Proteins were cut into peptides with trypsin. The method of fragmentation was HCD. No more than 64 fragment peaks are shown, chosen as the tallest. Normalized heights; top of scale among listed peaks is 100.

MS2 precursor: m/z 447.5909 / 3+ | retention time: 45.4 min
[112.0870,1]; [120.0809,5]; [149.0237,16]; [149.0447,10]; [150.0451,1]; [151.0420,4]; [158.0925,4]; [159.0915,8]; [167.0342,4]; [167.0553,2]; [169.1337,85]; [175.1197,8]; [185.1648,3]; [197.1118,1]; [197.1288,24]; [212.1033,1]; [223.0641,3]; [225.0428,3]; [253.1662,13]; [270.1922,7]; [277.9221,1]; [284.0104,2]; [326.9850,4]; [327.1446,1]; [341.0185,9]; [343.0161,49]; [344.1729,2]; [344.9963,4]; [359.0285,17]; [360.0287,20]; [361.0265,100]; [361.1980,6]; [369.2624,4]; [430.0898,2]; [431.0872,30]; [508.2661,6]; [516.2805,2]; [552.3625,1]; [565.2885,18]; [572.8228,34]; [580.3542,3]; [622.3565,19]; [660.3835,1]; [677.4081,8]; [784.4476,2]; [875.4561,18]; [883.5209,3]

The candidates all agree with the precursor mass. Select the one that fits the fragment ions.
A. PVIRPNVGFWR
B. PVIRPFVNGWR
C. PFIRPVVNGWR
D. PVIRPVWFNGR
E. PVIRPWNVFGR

Selected: A, PVIRPNVGFWR.

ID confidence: 99%
Assigned peaks:
175.12	y1
361.20	y2
508.27	y3
565.29	y4
875.46	y7
516.28	y8^2
572.82	y9^2
622.36	y10^2
197.13	b2
677.41	b6
158.09	y1-NH3
344.17	y2-NH3
660.38	b6-NH3
169.13	a2
212.10	internal PN
270.19	internal IR
369.26	internal VIR
112.09	Imm-R-NH3
120.08	Imm-F
159.09	Imm-W